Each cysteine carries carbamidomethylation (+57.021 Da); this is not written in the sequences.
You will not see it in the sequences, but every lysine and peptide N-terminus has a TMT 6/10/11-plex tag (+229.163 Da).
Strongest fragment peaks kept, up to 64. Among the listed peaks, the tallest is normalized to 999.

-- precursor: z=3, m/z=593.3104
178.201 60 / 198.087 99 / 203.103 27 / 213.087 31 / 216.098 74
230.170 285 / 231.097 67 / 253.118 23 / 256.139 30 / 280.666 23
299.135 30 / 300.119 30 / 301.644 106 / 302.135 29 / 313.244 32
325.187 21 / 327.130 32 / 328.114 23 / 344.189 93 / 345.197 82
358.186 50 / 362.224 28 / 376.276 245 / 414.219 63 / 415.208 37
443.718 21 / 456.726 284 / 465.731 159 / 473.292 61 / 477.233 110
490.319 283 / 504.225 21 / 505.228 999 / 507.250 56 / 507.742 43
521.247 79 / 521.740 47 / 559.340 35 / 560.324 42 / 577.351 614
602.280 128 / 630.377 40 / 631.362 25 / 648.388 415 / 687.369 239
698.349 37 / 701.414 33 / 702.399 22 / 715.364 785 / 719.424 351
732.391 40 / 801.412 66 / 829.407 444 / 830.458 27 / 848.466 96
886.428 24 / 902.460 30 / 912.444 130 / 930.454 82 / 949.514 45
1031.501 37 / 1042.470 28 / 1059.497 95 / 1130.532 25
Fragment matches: {"internal-NT-H2O": 198.09, "internal-TE-CO": 203.10, "internal-TE-H2O": 213.09, "internal-NT": 216.10, "whole tag": 230.17, "internal-TE": 231.10, "y3-NH3++": 280.67, "internal-TEA": 302.14, "internal-PLN": 325.19, "b1": 345.20, "y1": 376.28, "y2-NH3": 473.29, "a2": 477.23, "y2": 490.32, "b2": 505.23, "y3-H2O": 559.34, "y3-NH3": 560.32, "y3": 577.35, "b3": 602.28, "y4-H2O": 630.38, "y4-NH3": 631.36, "y4": 648.39, "a4": 687.37, "y5-H2O": 701.41, "y5-NH3": 702.40, "b4": 715.36, "y5": 719.42, "a5": 801.41, "b5": 829.41, "y6-H2O": 830.46, "y6": 848.47, "a6": 902.46, "b6-H2O": 912.44, "b6": 930.45, "y7": 949.51, "a7": 1031.50, "b7-NH3": 1042.47, "b7": 1059.50, "b8": 1130.53}
Proposed peptide: DCPLNTEAASNK (99%)
Chemical formula: C68[13C]8H126N18[15N]2O26S
Mass error: +0.7 ppm
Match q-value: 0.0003
From protein: AP-1 complex subunit beta-1 (Ap1b1, O35643)
Location: 862-873
Protein's organism: Mus musculus
Neutral mass: 1776.909 Da

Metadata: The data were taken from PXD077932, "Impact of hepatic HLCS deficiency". The sample comes from Mus musculus. Conditions of this sample: run type: fraction series; material: liver; genotype: Hlcs floxed; time: 24 h fasted; tmt mix: eGFP-injected control and iCre-injected Hlcs liver knockout; fraction: 18. The protease here was trypsin. Which instrument and fragmentation? Orbitrap Fusion Lumos and HCD.